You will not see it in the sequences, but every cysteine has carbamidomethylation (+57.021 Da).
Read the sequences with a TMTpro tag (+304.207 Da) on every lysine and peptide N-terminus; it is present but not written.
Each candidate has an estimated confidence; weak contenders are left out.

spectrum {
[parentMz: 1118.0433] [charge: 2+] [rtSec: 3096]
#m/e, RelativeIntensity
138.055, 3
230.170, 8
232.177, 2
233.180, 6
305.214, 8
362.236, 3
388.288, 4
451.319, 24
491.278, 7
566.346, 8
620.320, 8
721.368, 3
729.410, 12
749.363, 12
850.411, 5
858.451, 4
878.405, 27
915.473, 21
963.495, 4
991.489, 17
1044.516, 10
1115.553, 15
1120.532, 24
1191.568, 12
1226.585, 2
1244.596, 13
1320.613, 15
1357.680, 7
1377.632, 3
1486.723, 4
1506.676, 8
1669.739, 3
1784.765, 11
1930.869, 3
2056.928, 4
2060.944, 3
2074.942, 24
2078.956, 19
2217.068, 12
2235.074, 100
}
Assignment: GEEEEIEAEGEYDK [99%]
Modified residues: only the fixed ones | Molecular formula: C83[13C]14H149N17[15N]4O38 | Calculated mass: 2234.0723 Da | Mass error: -0.1 ppm | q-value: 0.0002 | Organism: Rattus norvegicus | Observed mass: 2234.072 Da
Matched peaks: whole tag at 305.214 | b1 at 362.236 | y1 at 451.319 | b2 at 491.278 | y2 at 566.346 | b3 at 620.320 | a4 at 721.368 | y3 at 729.410 | b4 at 749.363 | a5 at 850.411 | y4 at 858.451 | b5 at 878.405 | y5 at 915.473 | a6 at 963.495 | b6 at 991.489 | y6 at 1044.516 | y7 at 1115.553 | b7 at 1120.532 | b8 at 1191.568 | y8-H2O at 1226.585 | y8 at 1244.596 | b9 at 1320.613 | y9 at 1357.680 | b10 at 1377.632 | y10 at 1486.723 | b11 at 1506.676 | b12 at 1669.739 | b13 at 1784.765 | parent at 2235.074

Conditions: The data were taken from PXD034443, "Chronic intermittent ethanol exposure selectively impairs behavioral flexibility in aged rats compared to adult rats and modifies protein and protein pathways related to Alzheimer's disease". Sample source (organism): Rattus norvegicus. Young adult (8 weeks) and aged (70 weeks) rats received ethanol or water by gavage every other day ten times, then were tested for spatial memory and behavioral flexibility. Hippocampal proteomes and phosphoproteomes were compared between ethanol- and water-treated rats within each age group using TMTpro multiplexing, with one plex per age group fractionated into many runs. Experimental condition: material: hippocampus; time: aged (70 weeks old at start); tmt mix: ethanol gavage and water gavage rats; fraction: 20. Proteins were proteolysed with trypsin. The instrument in this experiment was Q Exactive HF.